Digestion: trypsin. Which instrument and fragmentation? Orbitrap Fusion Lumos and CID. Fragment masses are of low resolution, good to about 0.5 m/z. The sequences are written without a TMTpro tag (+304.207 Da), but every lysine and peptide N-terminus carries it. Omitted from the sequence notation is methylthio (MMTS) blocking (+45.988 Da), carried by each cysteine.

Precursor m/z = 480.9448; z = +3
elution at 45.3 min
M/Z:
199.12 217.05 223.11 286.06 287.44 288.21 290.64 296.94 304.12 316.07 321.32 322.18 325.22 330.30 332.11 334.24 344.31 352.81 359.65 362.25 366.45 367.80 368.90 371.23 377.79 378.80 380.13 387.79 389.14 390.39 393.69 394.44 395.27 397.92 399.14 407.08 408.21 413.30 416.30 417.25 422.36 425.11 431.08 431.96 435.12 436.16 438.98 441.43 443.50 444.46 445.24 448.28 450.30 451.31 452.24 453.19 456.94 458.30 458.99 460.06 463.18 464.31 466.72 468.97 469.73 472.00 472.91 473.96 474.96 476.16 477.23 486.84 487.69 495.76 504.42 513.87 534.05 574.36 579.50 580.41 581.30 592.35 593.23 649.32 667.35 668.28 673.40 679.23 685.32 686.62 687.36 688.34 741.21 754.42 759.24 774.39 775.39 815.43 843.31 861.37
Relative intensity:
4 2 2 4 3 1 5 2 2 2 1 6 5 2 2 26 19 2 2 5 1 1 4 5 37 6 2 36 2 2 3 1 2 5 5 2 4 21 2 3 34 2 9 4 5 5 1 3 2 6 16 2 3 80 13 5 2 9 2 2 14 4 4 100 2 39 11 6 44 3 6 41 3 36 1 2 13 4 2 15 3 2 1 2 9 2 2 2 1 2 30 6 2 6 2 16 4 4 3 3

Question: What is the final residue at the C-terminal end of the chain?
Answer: K, that is, lysine.

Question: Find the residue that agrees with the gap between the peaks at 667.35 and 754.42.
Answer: The gap is 87.07, which matches serine (S), residue mass 87.03.

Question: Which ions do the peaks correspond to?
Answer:
334.24,a1 or y3^2+
344.31,b4^2+
362.25,b1
377.79,y4^2+
387.79,b5^2+
422.36,b6-H2O^2+
431.08,b6^2+
451.31,y1
452.24,y1 M+1
474.96,precursor-H2O^3+
477.23,b2
486.84,b7-H2O^2+
495.76,b7^2+
574.36,b3
580.41,y2
581.30,y2 M+1
649.32,y3-H2O
667.35,y3
668.28,y3 M+1
687.36,b4
688.34,b4 M+1
754.42,y4
774.39,b5
775.39,b5 M+1
861.37,b6

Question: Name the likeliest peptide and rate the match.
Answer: GDPLSSEK
Reliability: very high, 99%
Competing matches: -

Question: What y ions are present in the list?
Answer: y1, y2, y3 and y4.

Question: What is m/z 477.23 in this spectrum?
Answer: The ion b2 accounts for m/z 477.23: the first 2 residues (GD), charge 1+.

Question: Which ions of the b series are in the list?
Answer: b1, b2, b3, b4, b5, b6 and b7.